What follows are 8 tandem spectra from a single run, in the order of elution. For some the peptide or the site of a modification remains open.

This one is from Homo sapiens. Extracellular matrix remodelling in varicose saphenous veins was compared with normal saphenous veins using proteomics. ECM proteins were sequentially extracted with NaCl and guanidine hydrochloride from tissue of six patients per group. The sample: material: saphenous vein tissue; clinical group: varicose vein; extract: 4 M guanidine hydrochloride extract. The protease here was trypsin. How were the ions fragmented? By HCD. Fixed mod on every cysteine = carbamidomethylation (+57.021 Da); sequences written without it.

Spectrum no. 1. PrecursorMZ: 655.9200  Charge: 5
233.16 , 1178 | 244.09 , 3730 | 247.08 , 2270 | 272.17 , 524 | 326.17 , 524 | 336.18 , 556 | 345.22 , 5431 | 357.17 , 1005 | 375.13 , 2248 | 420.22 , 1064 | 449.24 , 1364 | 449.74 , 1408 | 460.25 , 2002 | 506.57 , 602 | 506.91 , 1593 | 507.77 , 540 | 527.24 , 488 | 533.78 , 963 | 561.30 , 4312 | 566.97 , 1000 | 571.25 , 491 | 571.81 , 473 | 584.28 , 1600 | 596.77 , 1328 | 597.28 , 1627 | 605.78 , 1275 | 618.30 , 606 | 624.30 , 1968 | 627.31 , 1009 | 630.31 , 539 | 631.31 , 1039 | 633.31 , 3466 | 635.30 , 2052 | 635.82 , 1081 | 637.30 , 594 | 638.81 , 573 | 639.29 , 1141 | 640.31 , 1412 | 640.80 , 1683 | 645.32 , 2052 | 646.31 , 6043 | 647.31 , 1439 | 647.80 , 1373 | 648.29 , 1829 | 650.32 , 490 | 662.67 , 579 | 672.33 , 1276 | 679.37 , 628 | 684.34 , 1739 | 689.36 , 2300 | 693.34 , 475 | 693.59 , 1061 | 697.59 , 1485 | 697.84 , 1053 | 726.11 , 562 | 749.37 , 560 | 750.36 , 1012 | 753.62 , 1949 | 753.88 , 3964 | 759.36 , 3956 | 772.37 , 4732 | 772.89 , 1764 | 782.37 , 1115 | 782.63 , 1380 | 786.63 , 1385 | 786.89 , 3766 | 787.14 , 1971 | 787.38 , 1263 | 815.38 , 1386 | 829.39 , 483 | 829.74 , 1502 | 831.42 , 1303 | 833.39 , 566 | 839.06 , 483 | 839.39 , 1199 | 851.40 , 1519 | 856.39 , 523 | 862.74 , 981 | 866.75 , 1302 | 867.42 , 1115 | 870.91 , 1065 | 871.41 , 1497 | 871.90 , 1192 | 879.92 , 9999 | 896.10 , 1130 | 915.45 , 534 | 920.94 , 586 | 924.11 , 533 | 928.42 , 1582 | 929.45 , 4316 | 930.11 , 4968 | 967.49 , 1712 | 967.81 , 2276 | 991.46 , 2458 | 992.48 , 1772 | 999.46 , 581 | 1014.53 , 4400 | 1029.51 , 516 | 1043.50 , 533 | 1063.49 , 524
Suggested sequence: MDQITAQKEEDKVGGTPSREQDAAQTDGLR selected as M+1
Assignment confidence: very likely
Also possible: none found
Matched peaks: 345.22 = y3 | 460.25 = y4 | 561.30 = y5 | 689.36 = y6 | 831.42 = y8 | 772.37 = y14++ | 851.40 = y16++ | 879.92 = y17++ | 929.45 = y18++ | 662.67 = y19+++ | 829.74 = y23+++ | 896.10 = y25+++ | 967.49 = y27+++ | 247.08 = b2 | 375.13 = b3 | 787.38 = b14++ | 815.38 = b22+++ | 839.06 = b23+++ | 862.74 = b24+++ | 672.33 = y6-NH3 | 336.18 = y6-H2O++ | 870.91 = y17-H2O++ | 871.41 = y17-NH3++ | 920.94 = y18-NH3++ | 571.25 = b5-H2O | 750.36 = b13-NH3++ | 357.17 = internal-DQI | 839.39 = b23+++ isotope

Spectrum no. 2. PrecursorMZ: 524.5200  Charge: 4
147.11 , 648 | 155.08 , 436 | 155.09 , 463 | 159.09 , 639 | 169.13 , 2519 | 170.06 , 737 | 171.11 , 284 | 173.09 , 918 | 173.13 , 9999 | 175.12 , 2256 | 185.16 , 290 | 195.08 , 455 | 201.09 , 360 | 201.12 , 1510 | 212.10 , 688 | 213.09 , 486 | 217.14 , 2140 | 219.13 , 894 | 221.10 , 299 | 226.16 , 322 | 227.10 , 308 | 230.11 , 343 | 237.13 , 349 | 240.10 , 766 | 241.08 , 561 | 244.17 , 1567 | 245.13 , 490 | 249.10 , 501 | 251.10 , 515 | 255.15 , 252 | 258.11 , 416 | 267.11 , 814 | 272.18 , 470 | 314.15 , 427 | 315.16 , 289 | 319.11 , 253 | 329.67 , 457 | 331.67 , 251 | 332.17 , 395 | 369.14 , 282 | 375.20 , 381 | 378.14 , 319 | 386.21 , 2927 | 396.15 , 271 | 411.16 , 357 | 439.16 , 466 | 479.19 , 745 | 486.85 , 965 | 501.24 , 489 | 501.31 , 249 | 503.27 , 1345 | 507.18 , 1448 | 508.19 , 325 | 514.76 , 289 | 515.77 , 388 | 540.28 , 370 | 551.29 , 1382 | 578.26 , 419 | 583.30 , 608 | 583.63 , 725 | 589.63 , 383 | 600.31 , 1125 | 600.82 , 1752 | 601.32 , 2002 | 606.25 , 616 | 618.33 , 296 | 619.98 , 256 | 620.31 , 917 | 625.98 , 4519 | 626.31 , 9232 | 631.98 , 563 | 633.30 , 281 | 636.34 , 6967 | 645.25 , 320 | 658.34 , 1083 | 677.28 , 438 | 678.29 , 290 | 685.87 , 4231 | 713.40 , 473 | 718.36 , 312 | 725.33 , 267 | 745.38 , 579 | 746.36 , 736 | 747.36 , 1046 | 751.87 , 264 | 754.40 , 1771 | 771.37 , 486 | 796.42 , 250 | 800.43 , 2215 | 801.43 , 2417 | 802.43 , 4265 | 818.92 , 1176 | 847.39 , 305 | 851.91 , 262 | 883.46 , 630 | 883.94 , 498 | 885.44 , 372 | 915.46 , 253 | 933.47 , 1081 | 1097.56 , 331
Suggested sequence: SLQEEHVAVAQLREEAER selected as M+1
Assignment confidence: very likely
Also possible: none found
Matched peaks: 175.12 = y1 | 375.20 = y3 | 515.77 = y8++ | 551.29 = y9++ | 600.82 = y10++ | 636.34 = y11++ | 685.87 = y12++ | 754.40 = y13++ | 503.27 = y13+++ | 818.92 = y14++ | 631.98 = y16+++ | 201.12 = b2 | 885.44 = y7-NH3 | 173.13 = a2 | 378.14 = internal-EEH-H2O | 396.15 = internal-EEH | 601.32 = y10++ isotope

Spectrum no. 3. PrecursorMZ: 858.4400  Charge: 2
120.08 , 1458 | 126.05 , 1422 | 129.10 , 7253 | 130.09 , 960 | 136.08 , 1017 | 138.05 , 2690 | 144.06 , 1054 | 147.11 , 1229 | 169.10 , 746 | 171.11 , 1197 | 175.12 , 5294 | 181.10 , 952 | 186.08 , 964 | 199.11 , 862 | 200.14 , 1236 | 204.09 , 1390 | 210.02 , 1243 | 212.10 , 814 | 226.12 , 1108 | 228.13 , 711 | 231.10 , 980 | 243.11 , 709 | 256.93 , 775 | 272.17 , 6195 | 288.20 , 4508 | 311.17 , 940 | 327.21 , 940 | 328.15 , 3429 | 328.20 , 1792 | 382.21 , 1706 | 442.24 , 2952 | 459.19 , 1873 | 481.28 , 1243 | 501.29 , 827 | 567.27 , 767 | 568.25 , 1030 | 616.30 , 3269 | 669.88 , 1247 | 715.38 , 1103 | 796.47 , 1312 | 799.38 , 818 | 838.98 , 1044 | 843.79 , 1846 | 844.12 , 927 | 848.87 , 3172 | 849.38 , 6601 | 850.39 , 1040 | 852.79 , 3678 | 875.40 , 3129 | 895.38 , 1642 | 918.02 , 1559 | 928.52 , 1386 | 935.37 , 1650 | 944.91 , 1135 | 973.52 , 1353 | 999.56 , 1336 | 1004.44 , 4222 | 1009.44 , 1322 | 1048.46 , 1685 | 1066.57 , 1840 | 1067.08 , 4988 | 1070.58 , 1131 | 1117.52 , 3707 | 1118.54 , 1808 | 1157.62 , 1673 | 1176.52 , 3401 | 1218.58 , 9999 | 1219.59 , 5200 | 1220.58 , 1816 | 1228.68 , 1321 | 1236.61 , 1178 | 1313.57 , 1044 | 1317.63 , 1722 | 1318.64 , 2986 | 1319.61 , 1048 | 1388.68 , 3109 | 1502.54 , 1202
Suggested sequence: [+43.0058]-VGKAVTLECVSAGEPR
Assignment confidence: near certain
Also possible: none found
Matched peaks: 175.12 = y1 | 272.17 = y2 | 616.30 = y6 | 715.38 = y7 | 875.40 = y8 | 1004.44 = y9 | 1117.52 = y10 | 1218.58 = y11 | 1317.63 = y12 | 1388.68 = y13 | 328.20 = b3 | 311.17 = b3-NH3 | 382.21 = b4-NH3 | 481.28 = b5-NH3

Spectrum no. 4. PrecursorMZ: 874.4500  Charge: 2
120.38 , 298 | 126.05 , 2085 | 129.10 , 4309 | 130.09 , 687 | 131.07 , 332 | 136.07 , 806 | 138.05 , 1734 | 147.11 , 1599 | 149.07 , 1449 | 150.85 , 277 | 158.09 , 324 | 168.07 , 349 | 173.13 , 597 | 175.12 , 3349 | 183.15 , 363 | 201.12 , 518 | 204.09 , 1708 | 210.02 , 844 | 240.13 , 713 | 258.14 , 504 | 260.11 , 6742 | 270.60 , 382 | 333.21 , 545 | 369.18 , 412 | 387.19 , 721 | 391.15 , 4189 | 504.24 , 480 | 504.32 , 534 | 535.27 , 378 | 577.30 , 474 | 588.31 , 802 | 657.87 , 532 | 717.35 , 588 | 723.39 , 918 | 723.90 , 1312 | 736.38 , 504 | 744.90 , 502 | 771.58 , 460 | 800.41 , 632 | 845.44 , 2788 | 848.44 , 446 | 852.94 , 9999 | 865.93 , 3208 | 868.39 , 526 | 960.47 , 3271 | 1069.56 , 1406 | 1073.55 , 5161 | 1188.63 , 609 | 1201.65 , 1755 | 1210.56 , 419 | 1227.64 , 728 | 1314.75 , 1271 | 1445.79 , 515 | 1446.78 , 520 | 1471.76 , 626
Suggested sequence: [+43.0058]-MQMLKLDKENALDR
Assignment confidence: toss-up
Also possible: [+43.0058]-MQMLKLDKENAIDR, toss-up
Matched peaks for the first candidate: 175.12 = y1 | 588.31 = y5 | 717.35 = y6 | 845.44 = y7 | 960.47 = y8 | 1073.55 = y9 | 1201.65 = y10 | 1314.75 = y11 | 657.87 = y11++ | 1445.79 = y12 | 723.39 = y12++ | 158.09 = y1-NH3 | 865.93 = prec-NH3++

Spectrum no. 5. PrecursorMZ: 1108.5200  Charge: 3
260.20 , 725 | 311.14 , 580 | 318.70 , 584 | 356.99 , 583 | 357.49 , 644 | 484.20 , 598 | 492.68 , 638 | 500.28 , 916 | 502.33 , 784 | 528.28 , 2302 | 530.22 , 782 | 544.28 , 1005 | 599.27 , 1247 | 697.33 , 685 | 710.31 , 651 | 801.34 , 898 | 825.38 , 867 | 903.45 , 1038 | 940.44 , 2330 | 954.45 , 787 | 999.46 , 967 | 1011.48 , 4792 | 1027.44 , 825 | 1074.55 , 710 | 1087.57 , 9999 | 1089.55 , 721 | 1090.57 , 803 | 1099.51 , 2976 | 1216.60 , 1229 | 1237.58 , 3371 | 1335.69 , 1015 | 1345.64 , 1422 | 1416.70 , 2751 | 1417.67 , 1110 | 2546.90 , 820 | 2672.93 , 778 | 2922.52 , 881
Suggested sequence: PLPGYPDAEAPEPSSAGAQ[+0.9840]AAEEPSGAGSEELIK
Assignment confidence: likely
Also possible: PLPGYPDAEAPEPSSAGAQAAEEPSGAGSEELIK selected as M+1, long shot
Matched peaks for the first candidate: 260.20 = y2 | 502.33 = y4 | 1087.57 = y11 | 544.28 = y11++ | 1216.60 = y12 | 1345.64 = y13 | 1416.70 = y14 | 528.28 = b5 | 940.44 = b9 | 1011.48 = b10 | 1237.58 = b12 | 1099.51 = y23-H2O++ | 484.20 = internal-PDAEA | 530.22 = internal-PGYPD

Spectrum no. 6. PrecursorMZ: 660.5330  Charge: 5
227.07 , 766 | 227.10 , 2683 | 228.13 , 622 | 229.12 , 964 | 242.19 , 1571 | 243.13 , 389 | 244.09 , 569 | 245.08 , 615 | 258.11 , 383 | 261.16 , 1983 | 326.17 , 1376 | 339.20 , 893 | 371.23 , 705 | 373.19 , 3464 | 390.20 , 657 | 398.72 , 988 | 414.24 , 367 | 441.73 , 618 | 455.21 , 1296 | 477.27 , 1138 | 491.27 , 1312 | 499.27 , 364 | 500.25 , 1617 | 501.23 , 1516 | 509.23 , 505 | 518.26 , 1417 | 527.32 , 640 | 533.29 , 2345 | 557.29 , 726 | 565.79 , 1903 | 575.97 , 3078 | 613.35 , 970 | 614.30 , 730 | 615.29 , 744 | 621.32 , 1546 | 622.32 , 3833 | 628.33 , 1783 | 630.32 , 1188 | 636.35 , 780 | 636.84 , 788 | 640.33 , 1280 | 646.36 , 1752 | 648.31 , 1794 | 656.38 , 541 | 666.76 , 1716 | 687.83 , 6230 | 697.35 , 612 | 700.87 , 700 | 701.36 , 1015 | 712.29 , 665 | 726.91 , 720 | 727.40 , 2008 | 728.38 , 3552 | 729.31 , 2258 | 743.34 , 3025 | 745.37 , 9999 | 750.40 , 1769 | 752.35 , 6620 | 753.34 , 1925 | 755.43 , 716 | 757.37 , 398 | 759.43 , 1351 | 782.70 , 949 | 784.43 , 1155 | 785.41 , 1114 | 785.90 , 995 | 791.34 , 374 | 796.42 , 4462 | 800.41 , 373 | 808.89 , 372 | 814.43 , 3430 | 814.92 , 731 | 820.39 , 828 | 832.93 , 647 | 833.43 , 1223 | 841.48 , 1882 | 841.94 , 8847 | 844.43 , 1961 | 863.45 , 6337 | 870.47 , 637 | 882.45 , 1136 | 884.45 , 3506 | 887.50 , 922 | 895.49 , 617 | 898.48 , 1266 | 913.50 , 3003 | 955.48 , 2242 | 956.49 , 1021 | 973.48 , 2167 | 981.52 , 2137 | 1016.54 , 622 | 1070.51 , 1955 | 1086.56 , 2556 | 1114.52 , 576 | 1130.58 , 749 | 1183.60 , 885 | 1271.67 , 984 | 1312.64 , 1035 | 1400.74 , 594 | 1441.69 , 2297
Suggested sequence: LKEEIDLLNRDLDDIEDENEQLKQENK
Assignment confidence: near certain
Also possible: none found
Matched peaks: 261.16 = y2 | 390.20 = y3 | 518.26 = y4 | 646.36 = y5 | 759.43 = y6 | 887.50 = y7 | 1016.54 = y8 | 1130.58 = y9 | 565.79 = y9++ | 630.32 = y10++ | 687.83 = y11++ | 752.35 = y12++ | 808.89 = y13++ | 242.19 = b2 | 371.23 = b3 | 613.35 = b5 | 728.38 = b6 | 841.48 = b7 | 726.91 = b12++ | 784.43 = b13++ | 841.94 = b14++ | 898.48 = b15++ | 500.25 = y4-H2O | 501.23 = y4-NH3 | 628.33 = y5-H2O | 870.47 = y7-NH3 | 557.29 = y9-NH3++ | 621.32 = y10-H2O++ | 743.34 = y12-H2O++ | 832.93 = b14-H2O++ | 833.43 = b14-NH3++ | 499.27 = internal-LNRD
Further peaks fit a co-eluting peptide: IKGDVDVSVPEVEGKLEVPDMNIR (4+, m/z 660.35): 414.24 = b4 | 533.29 = y4 | 648.31 = y5 | 727.40 = b7 | 745.37 = y6 | 814.43 = b8 | 844.43 = y7 | 913.50 = b9 | 973.48 = y8 | 1086.56 = y9 | 1271.67 = y11

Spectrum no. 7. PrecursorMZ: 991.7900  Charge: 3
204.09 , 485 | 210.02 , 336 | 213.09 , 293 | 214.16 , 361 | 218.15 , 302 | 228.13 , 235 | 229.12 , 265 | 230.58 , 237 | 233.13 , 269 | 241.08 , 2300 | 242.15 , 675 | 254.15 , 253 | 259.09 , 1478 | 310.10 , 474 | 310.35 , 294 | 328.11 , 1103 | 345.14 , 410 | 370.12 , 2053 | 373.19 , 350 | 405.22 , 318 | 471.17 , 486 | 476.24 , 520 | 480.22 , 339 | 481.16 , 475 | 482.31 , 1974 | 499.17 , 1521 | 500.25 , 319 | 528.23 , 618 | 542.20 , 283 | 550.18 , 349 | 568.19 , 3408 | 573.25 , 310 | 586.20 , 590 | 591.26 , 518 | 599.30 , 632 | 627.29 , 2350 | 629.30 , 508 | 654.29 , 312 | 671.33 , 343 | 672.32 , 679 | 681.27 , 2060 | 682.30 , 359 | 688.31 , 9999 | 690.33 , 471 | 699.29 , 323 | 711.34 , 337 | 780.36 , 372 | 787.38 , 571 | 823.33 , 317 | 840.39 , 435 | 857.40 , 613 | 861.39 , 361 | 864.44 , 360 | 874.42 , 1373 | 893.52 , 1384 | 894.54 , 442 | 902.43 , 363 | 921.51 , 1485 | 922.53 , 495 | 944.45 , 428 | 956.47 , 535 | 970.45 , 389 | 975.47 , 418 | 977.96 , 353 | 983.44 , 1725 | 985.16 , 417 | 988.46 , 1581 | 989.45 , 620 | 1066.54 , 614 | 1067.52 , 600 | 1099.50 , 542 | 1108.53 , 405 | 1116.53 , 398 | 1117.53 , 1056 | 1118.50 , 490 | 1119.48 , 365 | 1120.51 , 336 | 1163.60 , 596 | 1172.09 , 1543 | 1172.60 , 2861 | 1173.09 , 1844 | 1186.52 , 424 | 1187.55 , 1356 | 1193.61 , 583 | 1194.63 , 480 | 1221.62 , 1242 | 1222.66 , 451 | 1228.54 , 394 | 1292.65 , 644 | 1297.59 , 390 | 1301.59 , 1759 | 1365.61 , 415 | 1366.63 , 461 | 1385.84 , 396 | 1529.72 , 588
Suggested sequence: Q[+0.9840]EEESLGQVTDQVEVNAQNSVPDEEAK
Assignment confidence: very likely
Also possible: none found
Matched peaks: 218.15 = y2 | 476.24 = y4 | 591.26 = y5 | 688.31 = y6 | 787.38 = y7 | 874.42 = y8 | 988.46 = y9 | 1116.53 = y10 | 1187.55 = y11 | 1301.59 = y12 | 1529.72 = y14 | 259.09 = b2 | 573.25 = y5-H2O | 857.40 = y8-NH3 | 970.45 = y9-H2O | 1099.50 = y10-NH3 | 977.96 = y18-H2O++ | 1120.51 = y21-NH3++ | 241.08 = b2-H2O | 370.12 = b3-H2O | 499.17 = b4-H2O | 586.20 = b5-H2O | 699.29 = b6-H2O | 983.44 = b9-H2O | 345.14 = internal-TDQ | 471.17 = internal-PDEE

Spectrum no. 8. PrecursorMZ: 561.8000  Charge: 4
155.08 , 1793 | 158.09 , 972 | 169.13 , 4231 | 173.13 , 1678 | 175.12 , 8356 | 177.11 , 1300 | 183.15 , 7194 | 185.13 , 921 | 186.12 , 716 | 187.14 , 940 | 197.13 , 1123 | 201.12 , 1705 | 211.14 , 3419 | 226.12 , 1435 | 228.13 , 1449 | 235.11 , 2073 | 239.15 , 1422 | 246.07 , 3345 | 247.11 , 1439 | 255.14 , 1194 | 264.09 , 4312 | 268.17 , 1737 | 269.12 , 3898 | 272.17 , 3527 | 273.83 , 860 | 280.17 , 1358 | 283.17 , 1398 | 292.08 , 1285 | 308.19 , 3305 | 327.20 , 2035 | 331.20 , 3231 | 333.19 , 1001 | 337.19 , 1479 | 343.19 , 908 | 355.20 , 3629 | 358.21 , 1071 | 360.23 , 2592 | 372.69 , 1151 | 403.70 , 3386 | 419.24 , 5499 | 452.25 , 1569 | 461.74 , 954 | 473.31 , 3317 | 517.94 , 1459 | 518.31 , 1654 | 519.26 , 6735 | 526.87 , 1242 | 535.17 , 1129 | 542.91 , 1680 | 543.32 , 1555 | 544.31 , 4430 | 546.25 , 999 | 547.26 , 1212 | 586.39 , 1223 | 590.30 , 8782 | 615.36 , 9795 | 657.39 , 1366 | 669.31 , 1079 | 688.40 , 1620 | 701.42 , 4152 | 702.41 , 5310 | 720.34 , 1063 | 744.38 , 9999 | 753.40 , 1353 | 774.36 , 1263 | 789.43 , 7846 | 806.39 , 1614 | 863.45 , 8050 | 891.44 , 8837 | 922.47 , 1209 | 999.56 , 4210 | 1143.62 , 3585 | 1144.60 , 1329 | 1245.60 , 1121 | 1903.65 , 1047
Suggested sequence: RTFGGAPGFPLGSPLSSPVFPR
Assignment confidence: very likely
Also possible: none found
Matched peaks: 175.12 = y1 | 272.17 = y2 | 419.24 = y3 | 518.31 = y4 | 615.36 = y5 | 308.19 = y5++ | 789.43 = y7 | 999.56 = y9 | 1143.62 = y11 | 863.45 = y17++ | 519.26 = b5 | 590.30 = b6 | 744.38 = b8 | 372.69 = b8++ | 891.44 = b9 | 158.09 = y1-NH3 | 255.14 = y2-NH3 | 343.19 = y6-NH3++ | 155.08 = internal-PG | 169.13 = internal-PV-CO | 173.13 = internal-LS-CO | 183.15 = internal-PL-CO | 197.13 = internal-PV | 201.12 = internal-LS | 211.14 = internal-PL | 226.12 = internal-GAP | 268.17 = internal-PLG | 355.20 = internal-PLGS | 452.25 = internal-PLGSP